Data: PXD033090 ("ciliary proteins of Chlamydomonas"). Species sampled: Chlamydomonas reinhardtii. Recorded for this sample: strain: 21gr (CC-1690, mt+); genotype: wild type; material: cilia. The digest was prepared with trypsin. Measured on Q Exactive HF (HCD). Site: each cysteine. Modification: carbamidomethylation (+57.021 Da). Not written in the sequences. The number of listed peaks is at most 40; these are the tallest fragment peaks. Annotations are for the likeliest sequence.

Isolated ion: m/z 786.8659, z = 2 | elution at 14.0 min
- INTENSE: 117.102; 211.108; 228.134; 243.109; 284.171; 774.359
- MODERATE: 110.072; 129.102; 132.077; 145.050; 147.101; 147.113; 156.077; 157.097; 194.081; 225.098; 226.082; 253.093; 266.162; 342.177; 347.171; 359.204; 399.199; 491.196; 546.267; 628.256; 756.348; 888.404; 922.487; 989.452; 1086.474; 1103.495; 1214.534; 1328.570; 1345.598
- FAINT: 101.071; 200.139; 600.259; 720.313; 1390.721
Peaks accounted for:
101.071 → Imm-Q
110.072 → Imm-H
129.102 → y1-H2O
147.113 → y1
200.139 → a2
211.108 → b2-NH3
225.098 → internal DH-CO
228.134 → b2
243.109 → internal QN
253.093 → internal DH
266.162 → y2-H2O
284.171 → y2
342.177 → b3
399.199 → y3
491.196 → internal PMFD
546.267 → y4
628.256 → internal PMFDH
756.348 → y6-H2O
774.359 → y6
888.404 → y7
989.452 → y8
1086.474 → y9-NH3
1103.495 → y9
1214.534 → y10-NH3
1328.570 → y11-NH3
1345.598 → y11
Rank 1: VQNQNTNPMFDHK (99%)
Modified residues: none
Calculated monoisotopic mass: 1571.7151 Da
Share of listed intensity explained: 75%
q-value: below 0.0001
From protein: Flagellar associated protein (fap144, A8JG37)
Location: 103-115
Protein's organism: Chlamydomonas reinhardtii
Neutral mass: 1571.717 Da